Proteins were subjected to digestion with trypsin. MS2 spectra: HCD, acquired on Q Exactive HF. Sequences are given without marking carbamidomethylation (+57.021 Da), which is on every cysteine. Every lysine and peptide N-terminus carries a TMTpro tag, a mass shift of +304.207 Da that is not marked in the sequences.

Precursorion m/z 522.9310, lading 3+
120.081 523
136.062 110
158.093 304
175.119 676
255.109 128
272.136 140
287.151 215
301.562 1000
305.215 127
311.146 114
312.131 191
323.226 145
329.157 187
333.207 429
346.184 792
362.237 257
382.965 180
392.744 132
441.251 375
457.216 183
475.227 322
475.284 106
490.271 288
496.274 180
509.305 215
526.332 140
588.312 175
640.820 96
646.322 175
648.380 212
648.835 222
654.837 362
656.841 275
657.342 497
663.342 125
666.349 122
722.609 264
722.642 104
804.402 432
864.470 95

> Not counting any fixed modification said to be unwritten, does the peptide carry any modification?
Yes. On the peptide: phosphorylation on S5.

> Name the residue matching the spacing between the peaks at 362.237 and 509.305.
Between the peaks lies a gap of 147.068, matching phenylalanine (F), for which the residue mass is 147.068.

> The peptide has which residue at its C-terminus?
R = arginine.

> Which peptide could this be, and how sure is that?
{"GFRFS[Phospho]IEGNR": "99%"}

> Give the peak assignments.
y1 at 175.12; y3 at 346.18; y4 at 475.23; y5 at 588.31; b1 at 362.24; b2 at 509.31; b3^2+ at 333.21; y1-NH3 at 158.09; y2-NH3 at 272.14; y3-NH3 at 329.16; y4-H2O at 457.22; y7-H3PO4 at 804.40; b3-NH3 at 648.38; b5-H3PO4^2+ at 441.25; precursor-H3PO4^3+ at 490.27; imm F at 120.08; whole tag at 305.22

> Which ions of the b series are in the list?
b1, b2 and b3.

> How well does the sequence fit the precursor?
The calculated m/z is 522.9298, so the error is +2.3 ppm.

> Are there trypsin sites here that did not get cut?
1 missed: after R3.